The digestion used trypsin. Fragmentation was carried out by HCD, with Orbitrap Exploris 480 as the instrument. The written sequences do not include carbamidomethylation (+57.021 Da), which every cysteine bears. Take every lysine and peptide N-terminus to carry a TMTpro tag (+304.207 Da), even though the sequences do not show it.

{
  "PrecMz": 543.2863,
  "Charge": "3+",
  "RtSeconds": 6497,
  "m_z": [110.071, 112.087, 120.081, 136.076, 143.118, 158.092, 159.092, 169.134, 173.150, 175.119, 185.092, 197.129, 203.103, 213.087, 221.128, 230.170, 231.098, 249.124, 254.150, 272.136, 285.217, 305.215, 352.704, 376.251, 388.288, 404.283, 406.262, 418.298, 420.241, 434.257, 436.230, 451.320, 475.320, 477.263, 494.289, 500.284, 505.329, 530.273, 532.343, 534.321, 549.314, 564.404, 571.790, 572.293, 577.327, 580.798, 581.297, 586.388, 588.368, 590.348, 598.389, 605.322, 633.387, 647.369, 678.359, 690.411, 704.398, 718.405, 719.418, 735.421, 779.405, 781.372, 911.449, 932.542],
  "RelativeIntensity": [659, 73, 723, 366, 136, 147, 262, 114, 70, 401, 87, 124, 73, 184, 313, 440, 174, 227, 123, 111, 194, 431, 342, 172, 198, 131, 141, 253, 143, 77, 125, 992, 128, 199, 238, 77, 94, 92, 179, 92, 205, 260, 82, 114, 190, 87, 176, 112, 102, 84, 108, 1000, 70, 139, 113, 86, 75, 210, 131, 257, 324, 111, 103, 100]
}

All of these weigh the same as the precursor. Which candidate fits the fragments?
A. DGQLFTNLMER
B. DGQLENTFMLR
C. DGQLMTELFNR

Answer: C
Number of matched b and y ions: 5 for A, 5 for B and 9 for C.

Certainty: almost certain, 99%
Explained peaks:
mz,ion
112.087,R-NH3 immonium
120.081,F immonium
158.092,y1-NH3+
175.119,y1+
272.136,y2-NH3+
305.215,tag ion
420.241,b1+
436.230,y3+
477.263,b2+
549.314,y4+
577.327,a3+
605.322,b3+
678.359,y5+
690.411,a4+
718.405,b4+
779.405,y6+